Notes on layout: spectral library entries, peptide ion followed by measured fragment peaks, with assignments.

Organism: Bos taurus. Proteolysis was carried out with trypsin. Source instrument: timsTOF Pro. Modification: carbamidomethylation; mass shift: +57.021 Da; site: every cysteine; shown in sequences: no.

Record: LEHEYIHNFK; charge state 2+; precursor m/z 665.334
234.887 / 16
239.112 / 15
267.110 / 18
292.871 / 12
294.179 / 11 "y2"
295.184 / 13
380.190 / 27 "b3"
397.679 / 15
399.171 / 8 "int HNF"
406.800 / 8
408.218 / 24 "y3"
412.155 / 11
425.152 / 11
506.733 / 9
509.229 / 14 "b4"
510.708 / 12
518.745 / 8 "b8 2+"
519.214 / 14
523.725 / 10
528.707 / 6
529.651 / 17
533.724 / 11
534.192 / 17
538.801 / 7
538.892 / 8
542.660 / 8
543.250 / 8 "int HEYI"
544.265 / 100 "y8 2+"
545.285 / 37 "y4"
546.677 / 10
552.695 / 20
560.745 / 20
564.675 / 12
570.669 / 14
575.673 / 12
578.843 / 9
588.811 / 8
591.768 / 12
592.276 / 12 "b9 2+"
594.694 / 9
601.283 / 13
602.840 / 9
608.785 / 14 "y9 2+"
644.352 / 7
652.313 / 9
656.785 / 22
657.326 / 11
657.365 / 7
659.373 / 12
659.392 / 8
669.276 / 11
672.294 / 9 "b5"
769.364 / 11
785.382 / 22 "b6"
786.247 / 7
805.354 / 14
821.424 / 40 "y6"
913.422 / 8
924.400 / 9
935.380 / 11
950.463 / 26 "y7"
1036.466 / 11 "b8"
1088.531 / 8
1155.562 / 9
Reliability: 99%

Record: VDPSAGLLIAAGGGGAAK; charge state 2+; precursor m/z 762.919
278.156 / 5
284.155 / 7
312.155 / 8 "b3"
344.172 / 5
353.192 / 6
371.159 / 7
371.176 / 6
385.220 / 5
400.181 / 6
403.232 / 5 "y5"
404.217 / 6
410.234 / 6
454.227 / 5
467.249 / 5
470.223 / 7 "b5"
507.253 / 5
512.320 / 5
517.266 / 46 "y7"
521.311 / 9
527.245 / 16 "b6"
539.315 / 31 "int PSAGLL"
547.298 / 5
567.287 / 6
584.281 / 6
588.308 / 42 "y8"
604.785 / 6
622.312 / 8 "b7-H2O"
640.328 / 26 "b7"
642.335 / 7
646.862 / 17 "y16-H2O 2+"
652.397 / 7
653.403 / 10
654.340 / 13
655.836 / 8
655.898 / 9
656.889 / 8
659.340 / 50 "y9"
671.301 / 5
702.413 / 5
713.379 / 12 "y17 2+"
723.435 / 9
731.361 / 5
753.410 / 32 "b8"
754.888 / 6
767.427 / 5
772.428 / 58 "y10"
773.454 / 7
821.388 / 7
828.456 / 5
839.380 / 8
839.472 / 6
867.504 / 5
885.511 / 43 "y11"
894.471 / 26
895.448 / 6
938.529 / 6
996.459 / 5
998.617 / 5
1038.535 / 7
1055.614 / 20 "y13"
1093.587 / 5
1126.652 / 10 "y14"
1127.651 / 11 "y14 iso1"
1310.731 / 100 "y16"
Reliability: 99%

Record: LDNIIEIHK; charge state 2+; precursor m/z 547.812
130.225 / 5
200.140 / 3
229.120 / 3 "b2"
243.131 / 4
251.149 / 4
264.134 / 5
266.160 / 4 "y2-H2O"
281.111 / 5
284.175 / 15 "y2"
308.123 / 4
334.789 / 4
338.205 / 5
343.165 / 13 "b3"
356.223 / 8
383.702 / 4
388.727 / 3
397.075 / 4
397.257 / 5 "y3"
406.736 / 13
407.728 / 14
412.735 / 5
424.863 / 5
428.249 / 6 "a4"
433.736 / 4
433.756 / 5 "y7 2+"
436.183 / 4
444.235 / 5
448.725 / 4
452.738 / 100
452.762 / 9
453.735 / 70
456.241 / 4 "b4"
470.744 / 23
471.747 / 24
473.249 / 5
475.780 / 4
475.828 / 4
489.714 / 7
493.779 / 6
494.767 / 17
508.285 / 7 "y4-H2O"
512.779 / 5
515.642 / 5
526.298 / 21 "y4"
539.300 / 6 "parent-NH3 2+"
542.328 / 4
560.258 / 5
583.340 / 4
607.259 / 4
618.366 / 4
639.378 / 75 "y5"
640.406 / 10
649.358 / 12
698.367 / 4 "b6"
718.099 / 4
752.465 / 19 "y6"
819.404 / 4
849.483 / 8 "y7-NH3"
866.504 / 13 "y7"
885.383 / 8
928.477 / 4
964.521 / 5 "y8-NH3"
981.529 / 21 "y8"
986.527 / 25
Reliability: 99%

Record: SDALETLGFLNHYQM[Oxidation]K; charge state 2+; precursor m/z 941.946
252.106 / 2
256.091 / 2 "b3-H2O"
274.101 / 6 "b3"
300.151 / 2 "int DAL"
358.200 / 2
383.241 / 1
397.200 / 2
403.137 / 2
422.202 / 3 "y3"
429.199 / 2
470.223 / 4
471.198 / 2
482.259 / 2
488.233 / 2 "a5"
513.230 / 2
516.225 / 5 "b5"
554.241 / 3
571.268 / 4
581.247 / 3
584.304 / 1
585.267 / 7 "y4"
589.282 / 3 "a6"
599.267 / 2 "b6-H2O"
617.269 / 2 "b6"
640.642 / 2
652.835 / 2
653.260 / 1
712.348 / 8 "b7-H2O"
714.304 / 2
722.325 / 4 "y5"
731.845 / 2
735.733 / 2
740.862 / 2
749.861 / 2
752.336 / 1
773.372 / 2
773.411 / 2
787.381 / 7 "b8"
797.884 / 2
803.350 / 1
809.405 / 2
809.428 / 2
824.401 / 2
837.370 / 5
842.390 / 2
901.440 / 2
909.942 / 2 "parent-CH4SO 2+"
949.441 / 7 "y7"
951.457 / 3
1073.532 / 2
1075.519 / 2
1079.496 / 2 "y8-NH3"
1089.540 / 4 "y9-CH4SO"
1153.537 / 14 "y9"
1155.519 / 2
1266.624 / 3 "y10"
1267.632 / 3 "y10 iso1"
1298.624 / 2 "b12"
1367.680 / 4 "y11"
1432.715 / 2 "y12-CH4SO"
1462.688 / 2
1680.817 / 8 "y14"
1864.879 / 9
1882.884 / 100 "parent"
Reliability: 99%